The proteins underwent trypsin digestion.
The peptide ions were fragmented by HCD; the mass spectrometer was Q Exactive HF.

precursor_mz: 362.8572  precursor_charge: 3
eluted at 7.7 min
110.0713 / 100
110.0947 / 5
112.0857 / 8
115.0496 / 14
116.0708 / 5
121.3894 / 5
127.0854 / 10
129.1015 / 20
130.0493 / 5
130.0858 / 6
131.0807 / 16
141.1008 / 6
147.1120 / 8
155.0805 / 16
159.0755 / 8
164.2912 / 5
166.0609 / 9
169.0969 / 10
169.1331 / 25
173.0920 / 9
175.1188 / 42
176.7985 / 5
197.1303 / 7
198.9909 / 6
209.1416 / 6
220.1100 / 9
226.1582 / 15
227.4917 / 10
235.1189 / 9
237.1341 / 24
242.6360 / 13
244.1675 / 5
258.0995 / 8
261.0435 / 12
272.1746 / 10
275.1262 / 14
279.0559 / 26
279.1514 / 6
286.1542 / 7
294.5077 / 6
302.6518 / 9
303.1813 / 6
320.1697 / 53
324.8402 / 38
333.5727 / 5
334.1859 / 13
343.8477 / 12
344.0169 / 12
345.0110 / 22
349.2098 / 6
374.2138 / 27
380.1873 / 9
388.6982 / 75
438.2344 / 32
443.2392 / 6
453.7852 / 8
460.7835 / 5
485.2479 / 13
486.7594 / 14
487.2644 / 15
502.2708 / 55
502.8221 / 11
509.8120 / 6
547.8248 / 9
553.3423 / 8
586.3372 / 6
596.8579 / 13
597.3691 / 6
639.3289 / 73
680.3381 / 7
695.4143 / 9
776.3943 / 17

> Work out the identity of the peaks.
175.1188 is y1 +R, 303.1813 is y2 +Q, 374.2138 is y3 +A, 502.2708 is y4 +Q, 639.3289 is y5 +H, 320.1697 is y5++, 776.3943 is y6 +H, 388.6982 is y6++, 438.2344 is y7++ +V, 486.7594 is y8++ +P, 324.8402 is y8+++, 343.8477 is y9+++ +G, 115.0496 is b2 +GG, 286.1542 is y2-NH3, 485.2479 is y4-NH3, 380.1873 is y6-NH3++, 127.0854 is internal GP-CO, 155.0805 is internal GP, 169.1331 is internal PV-CO, 197.1303 is internal PV, 209.1416 is internal VH-CO, 237.1341 is internal VH, 275.1262 is internal HH, 334.1859 is internal PVH, 110.0713 is imm H, 112.0857 is imm R-NH3, 487.2644 is y8++ iso1

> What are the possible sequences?
GGPVHHQAQR (prob. 99%)